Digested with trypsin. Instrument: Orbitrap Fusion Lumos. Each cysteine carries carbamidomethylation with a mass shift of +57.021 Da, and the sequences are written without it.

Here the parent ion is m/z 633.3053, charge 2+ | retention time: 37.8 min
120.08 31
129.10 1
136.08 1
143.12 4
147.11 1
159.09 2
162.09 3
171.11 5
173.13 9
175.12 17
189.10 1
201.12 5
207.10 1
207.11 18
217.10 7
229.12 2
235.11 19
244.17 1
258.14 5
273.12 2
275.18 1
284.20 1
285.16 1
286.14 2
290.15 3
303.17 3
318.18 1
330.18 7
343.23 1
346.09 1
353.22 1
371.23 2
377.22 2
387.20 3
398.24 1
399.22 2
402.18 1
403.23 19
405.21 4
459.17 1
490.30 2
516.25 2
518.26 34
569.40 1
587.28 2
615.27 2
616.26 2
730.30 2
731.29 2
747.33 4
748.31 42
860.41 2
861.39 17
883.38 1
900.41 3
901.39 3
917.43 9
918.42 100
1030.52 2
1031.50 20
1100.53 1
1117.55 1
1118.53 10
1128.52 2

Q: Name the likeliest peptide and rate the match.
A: FSIGLDN(+0.98)DIDR
ID confidence: 98%
Lower-ranked matches: none in contention

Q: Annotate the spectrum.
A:
y8	918.42
y6	748.31
y4	518.26
Imm-F	120.08
y9	1031.50
b2	235.11
y3	403.23
a2	207.11
y7	861.39
y1	175.12
y10	1118.53
internal-SI-CO	173.13
b2-H2O	217.10
b3-H2O	330.18
internal-IG	171.11
internal-SIG	258.14
internal-SI	201.12
internal-IG-CO	143.12
b4	405.21
b4-H2O	387.20
y2	290.15
y8-H2O	900.41
y8-NH3	901.39
y6-NH3	731.29
y9^2+	516.25
y6-H2O	730.30
y5-H2O	615.27
y5-NH3	616.26
internal-IGLD	399.22
internal-GLD	286.14
internal-SIGL	371.23
y2-NH3	273.12
a4	377.22
internal-LD	229.12
internal-DN(+0.98)D	346.09
internal-IGL	284.20
internal-LDN(+0.98)D	459.17
y10-H2O	1100.53

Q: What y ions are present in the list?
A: y1, y2, y3, y4, y6, y7, y8, y9 and y10.

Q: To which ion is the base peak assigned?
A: The signal at m/z 918.42 corresponds to y8, namely the last 8 residues (GLDNDIDR), charge 1+.